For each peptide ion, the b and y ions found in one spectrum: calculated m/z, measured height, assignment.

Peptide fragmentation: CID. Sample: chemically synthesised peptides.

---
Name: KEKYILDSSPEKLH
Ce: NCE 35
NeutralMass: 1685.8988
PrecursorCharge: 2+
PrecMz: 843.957
masses: [258.145,269.161,386.240,397.256,513.267,549.303,623.351,645.832,651.340,662.387,709.880,710.383,715.388,766.422,775.471,779.909,797.415,890.498,912.442,977.530,1025.526,1064.562,1138.610,1161.615,1290.658,1301.674,1418.753,1429.769,1531.837,1558.811]
heights: [3,11,10,6,1,7,34,8,4,24,7,20,29,74,100,38,77,77,40,12,41,29,31,2,12,31,18,8,36,1]
ann: ["b2","y2","b3","y3","y9^2+","b4","y5","b11^2+","y11^2+","b5","b12^2+","y6","y12^2+","b13^2+","b6","y13^2+","y7","b7","y8","b8","y9","b9","y10","b10","b11","y11","b12","y12","b13","y13"]

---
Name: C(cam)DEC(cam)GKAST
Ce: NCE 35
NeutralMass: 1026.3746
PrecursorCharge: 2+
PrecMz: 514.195
masses: [207.098,276.065,278.135,375.631,376.666,405.107,406.230,411.149,434.179,454.665,463.251,565.138,622.160,623.282,750.255,752.324,821.292,867.351,908.324]
heights: [9,28,3,4,5,36,14,28,10,100,68,21,10,34,36,46,45,6,31]
ann: ["y2","b2","y3","b6^2+","y7^2+","b3","y4","b7^2+","y8^2+","b8^2+","y5","b4","b5","y6","b6","y7","b7","y8","b8"]

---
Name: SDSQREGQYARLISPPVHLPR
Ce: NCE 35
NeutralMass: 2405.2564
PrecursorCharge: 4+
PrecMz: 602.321
masses: [175.119,203.066,261.661,272.172,272.501,290.098,301.512,311.195,352.154,359.722,376.901,385.256,408.248,418.157,426.866,428.935,444.694,451.764,452.614,464.560,508.306,522.315,526.226,531.266,549.654,563.617,564.848,568.662,574.258,611.676,621.383,628.990,639.795,642.899,663.710,674.677,678.417,696.337,703.301,706.396,718.436,735.406,744.722,752.879,759.949,760.322,773.749,796.395,815.489,844.921,852.489,888.381,893.448,902.521,942.982,995.061,1011.511,1015.605,1051.444,1122.481,1128.689]
heights: [1,1,17,10,10,1,1,1,1,3,1,21,25,1,1,1,1,3,1,1,1,58,9,6,1,7,2,3,2,1,14,1,2,1,2,7,2,8,4,3,21,6,1,11,4,4,4,100,3,3,1,1,1,2,79,1,1,1,1,1,1]
ann: ["y1","b2","y4^2+","y2","y7^3+","b3","y8^3+","y5^2+","b6^2+","y6^2+","y10^3+","y3","y7^2+","b4","b11^3+","y11^3+","b8^2+","y8^2+","y12^3+","b12^3+","y9^2+","y4","b9^2+","b14^3+","y14^3+","b15^3+","y10^2+","y15^3+","b5","y16^3+","y5","b17^3+","b11^2+","y11^2+","y17^3+","b18^3+","y12^2+","b12^2+","b6","y18^3+","y6","y19^3+","b20^3+","b13^2+","y13^2+","b7","y20^3+","b14^2+","y7","b15^2+","y15^2+","b8","b16^2+","y8","b17^2+","y17^2+","b18^2+","y9","b9","b10","y10"]

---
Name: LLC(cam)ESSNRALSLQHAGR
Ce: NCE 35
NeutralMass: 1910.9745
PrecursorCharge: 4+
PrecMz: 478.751
masses: [147.417,175.119,220.622,227.175,232.140,284.651,303.178,318.182,341.193,370.216,384.709,387.206,408.230,437.241,440.236,441.251,466.252,509.266,516.249,516.251,537.275,554.820,560.954,568.295,572.793,600.304,616.309,655.358,681.379,690.313,698.874,736.880,763.395,768.411,804.356,805.409,843.410,881.495,952.532,1031.494,1144.578,1231.610]
heights: [1,1,5,55,2,1,6,1,3,2,7,20,5,12,13,7,39,100,7,7,3,2,4,7,2,90,3,4,4,1,16,1,3,2,1,1,2,1,1,1,1,1]
ann: ["y4^3+","y1","y4^2+","b2","y2","y5^2+","y3","y9^3+","y6^2+","y10^3+","y7^2+","b3","y11^3+","y12^3+","y4","y8^2+","y13^3+","y14^3+","b4","b9^2+","b14^3+","y10^2+","b15^3+","y5","b10^2+","y16^3+","b11^2+","y12^2+","y6","b6","y13^2+","b13^2+","y14^2+","y7","b7","b14^2+","y15^2+","y8","y9","b9","b10","b11"]

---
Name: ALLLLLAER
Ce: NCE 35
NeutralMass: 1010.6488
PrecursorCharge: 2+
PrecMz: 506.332
masses: [175.119,185.128,298.213,301.187,304.162,375.199,411.297,414.271,470.813,488.283,524.381,601.367,637.465,708.502,714.451,827.535,837.544,940.619]
heights: [7,15,28,1,40,73,45,20,6,100,53,60,69,40,43,45,10,1]
ann: ["y1","b2","b3","y5^2+","y2","y3","b4","y7^2+","y8^2+","y4","b5","y5","b6","b7","y6","y7","b8","y8"]

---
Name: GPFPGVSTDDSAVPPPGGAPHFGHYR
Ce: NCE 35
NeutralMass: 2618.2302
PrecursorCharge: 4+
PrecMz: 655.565
masses: [238.124,272.802,302.150,338.182,340.169,366.846,399.197,399.203,408.699,431.548,456.224,457.225,463.899,475.241,492.744,496.921,520.600,521.254,532.263,549.611,549.765,555.293,598.291,626.296,642.325,646.818,679.331,743.372,744.878,761.359,773.370,780.397,815.713,816.390,854.744,858.399,881.426,938.940,973.426,1060.458,1131.495,1141.535,1195.576,1230.564]
heights: [1,1,1,1,1,1,2,2,1,3,1,1,100,1,1,6,1,1,1,1,1,2,4,1,1,8,1,1,7,1,1,1,1,1,1,1,1,1,1,1,20,1,1,13]
ann: ["y3^2+","y6^3+","b3","y2","y5^2+","y10^3+","y11^3+","b4","y6^2+","y12^3+","b5","y7^2+","y13^3+","y3","y8^2+","y14^3+","y15^3+","y9^2+","y4","y16^3+","y10^2+","b6","y11^2+","y18^3+","b7","y12^2+","y5","b8","y14^2+","b24^3+","y23^3+","y15^2+","b25^3+","y6","y25^3+","b9","y17^2+","y18^2+","b10","b11","b12","b24^2+","y11","b13"]

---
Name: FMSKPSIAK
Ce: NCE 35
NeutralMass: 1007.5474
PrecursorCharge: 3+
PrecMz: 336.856
masses: [109.579,147.113,166.121,218.150,247.625,258.163,279.116,296.152,322.211,331.234,365.727,366.148,418.266,431.247,494.243,515.319,643.414,678.328,730.446,791.412]
heights: [1,2,1,1,1,6,15,1,3,30,100,24,3,71,1,18,1,1,1,1]
ann: ["y2^2+","y1","y3^2+","y2","b4^2+","y5^2+","b2","b5^2+","y6^2+","y3","y7^2+","b3","y4","y8^2+","b4","y5","y6","b6","y7","b7"]

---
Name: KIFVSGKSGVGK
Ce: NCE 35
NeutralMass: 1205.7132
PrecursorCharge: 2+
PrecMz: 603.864
masses: [204.134,242.186,288.179,303.203,360.206,360.224,389.255,409.740,424.255,447.256,452.766,483.274,488.323,502.300,530.811,539.816,575.351,575.355,632.373,632.377,719.405,760.472,818.473,847.504,904.525,965.541,1003.594,1060.615,1078.625]
heights: [5,8,1,1,8,8,7,5,1,12,1,44,17,1,8,100,13,13,27,27,74,6,40,3,2,88,12,10,26]
ann: ["y2","b2","y6^2+","y3","y8^2+","y4","b3","y9^2+","b8^2+","y5","b9^2+","y10^2+","b4","b10^2+","b11^2+","y11^2+","y6","b5","y7","b6","y8","b7","y9","b8","b9","y10","b10","b11","y11"]

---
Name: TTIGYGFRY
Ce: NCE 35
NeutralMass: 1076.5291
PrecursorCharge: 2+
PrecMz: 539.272
masses: [182.081,203.103,316.187,338.182,353.171,373.208,438.224,448.735,485.251,488.748,542.272,593.293,705.336,740.361,762.357,875.441,896.462,976.489]
heights: [4,18,4,9,1,8,60,24,12,4,1,3,34,3,100,76,13,1]
ann: ["y1","b2","b3","y2","y5^2+","b4","y7^2+","b8^2+","y3","y8^2+","y4","b6","y5","b7","y6","y7","b8","y8"]

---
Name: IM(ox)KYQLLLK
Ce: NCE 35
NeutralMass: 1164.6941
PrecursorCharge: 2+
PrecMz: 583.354
masses: [260.197,261.127,373.281,389.222,389.247,397.217,453.295,453.760,486.365,510.302,526.812,552.285,614.424,680.344,777.487,793.428,905.582,906.512,1019.596,1052.617]
heights: [12,26,9,7,7,1,26,26,11,3,78,70,15,4,68,7,100,48,19,2]
ann: ["y2","b2","y3","b3","y6^2+","b6^2+","y7^2+","b7^2+","y4","b8^2+","y8^2+","b4","y5","b5","y6","b6","y7","b7","b8","y8"]

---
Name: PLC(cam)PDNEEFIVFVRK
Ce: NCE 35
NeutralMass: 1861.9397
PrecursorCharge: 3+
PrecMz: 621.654
masses: [211.144,275.179,303.214,324.713,371.175,381.255,402.282,454.789,468.228,519.311,549.351,583.254,640.854,648.419,697.297,698.367,746.893,761.503,826.340,826.909,858.924,883.451,908.572,955.383,1037.614,1102.451,1166.657,1215.535,1280.700,1314.604,1492.779]
heights: [7,1,2,2,19,2,3,4,1,1,16,3,6,18,1,5,87,5,2,100,5,10,4,7,1,7,1,2,1,1,1]
ann: ["b2","y4^2+","y2","y5^2+","b3","y6^2+","y3","y7^2+","b4","y8^2+","y4","b5","y10^2+","y5","b6","y11^2+","y12^2+","y6","b7","y13^2+","b14^2+","y14^2+","y7","b8","y8","b9","y9","b10","y10","b11","y12"]